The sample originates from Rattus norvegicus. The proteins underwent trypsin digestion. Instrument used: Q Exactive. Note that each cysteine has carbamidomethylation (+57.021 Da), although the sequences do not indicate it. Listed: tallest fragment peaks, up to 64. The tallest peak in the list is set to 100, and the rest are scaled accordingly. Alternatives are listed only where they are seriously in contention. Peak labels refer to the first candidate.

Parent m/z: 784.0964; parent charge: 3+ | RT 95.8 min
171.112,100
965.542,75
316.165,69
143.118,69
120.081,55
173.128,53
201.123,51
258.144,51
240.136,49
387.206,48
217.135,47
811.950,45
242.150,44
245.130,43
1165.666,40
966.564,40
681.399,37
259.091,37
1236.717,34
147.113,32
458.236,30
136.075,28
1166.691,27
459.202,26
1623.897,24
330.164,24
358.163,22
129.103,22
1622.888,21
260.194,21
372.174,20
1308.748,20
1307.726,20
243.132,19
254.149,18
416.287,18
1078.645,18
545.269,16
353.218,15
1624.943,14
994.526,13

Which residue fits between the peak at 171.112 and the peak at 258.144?
Gap: 87.032 | Match: serine (S) | Residue mass: 87.032

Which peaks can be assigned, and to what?
y1 (147.113), y2 (260.194), y4 (416.287), y6 (681.399), y9 (965.542), y10 (1078.645), y11 (1165.666), y12 (1236.717), y13 (1307.726), y16 (1622.888), y16^2 (811.950), b2 (171.112), b3 (258.144), y1-H2O (129.103), b3-H2O (240.136), b4-H2O (353.218), a2 (143.118), int SL-CO (173.128), int SL (201.123), int PF-CO (217.135), int LE (243.132), int PF (245.130), int EE (259.091), int PFA (316.165), int SLE (330.164), int EEV (358.163), int LEE (372.174), int PFAAA (458.236), int PFAAAS (545.269), imm(F) (120.081), y16 M+1 (1623.897)

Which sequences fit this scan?
VASLEEVPFAAASIGQVHQGVLK (99%)